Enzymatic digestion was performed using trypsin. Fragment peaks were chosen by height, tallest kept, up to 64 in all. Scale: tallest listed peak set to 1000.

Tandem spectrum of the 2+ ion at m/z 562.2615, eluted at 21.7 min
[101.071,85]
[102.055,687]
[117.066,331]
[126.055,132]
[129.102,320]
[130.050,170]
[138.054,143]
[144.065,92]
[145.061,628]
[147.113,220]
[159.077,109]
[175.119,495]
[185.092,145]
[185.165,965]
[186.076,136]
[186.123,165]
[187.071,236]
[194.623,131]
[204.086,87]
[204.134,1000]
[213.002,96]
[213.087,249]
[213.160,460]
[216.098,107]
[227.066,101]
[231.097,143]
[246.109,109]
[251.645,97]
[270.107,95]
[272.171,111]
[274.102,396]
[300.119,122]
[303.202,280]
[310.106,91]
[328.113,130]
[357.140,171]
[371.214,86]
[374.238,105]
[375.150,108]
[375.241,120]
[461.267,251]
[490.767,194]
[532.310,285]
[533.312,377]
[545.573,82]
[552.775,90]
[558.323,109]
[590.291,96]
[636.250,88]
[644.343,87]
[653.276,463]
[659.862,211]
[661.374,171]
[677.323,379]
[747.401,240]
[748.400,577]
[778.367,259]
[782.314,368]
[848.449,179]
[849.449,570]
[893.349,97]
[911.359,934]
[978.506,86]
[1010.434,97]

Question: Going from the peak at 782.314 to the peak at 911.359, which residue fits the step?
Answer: The residue mass of glutamate (E) is 129.043, which matches the gap of 129.045.

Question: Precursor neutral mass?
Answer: 1122.508 Da, the result of (m/z minus 1.00728) times 2.

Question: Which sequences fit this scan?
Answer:
1. LVEEC(triox)NGRR - 0.90

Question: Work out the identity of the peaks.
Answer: 175.119 (y1); 251.645 (y4²⁺); 653.276 (y5); 782.314 (y6); 911.359 (y7); 1010.434 (y8); 213.160 (b2); 371.214 (y3-NH3); 636.250 (y5-NH3); 893.349 (y7-H2O); 185.165 (a2); 102.055 (immonium E)

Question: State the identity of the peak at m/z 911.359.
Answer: The signal at m/z 911.359 is annotated y7: the last 7 residues (EECNGRR), charge 1+.

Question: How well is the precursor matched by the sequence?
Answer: Compared with the calculated m/z (562.2617), the error amounts to -0.3 ppm.

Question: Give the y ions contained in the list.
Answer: y1, y4, y5, y6, y7 and y8.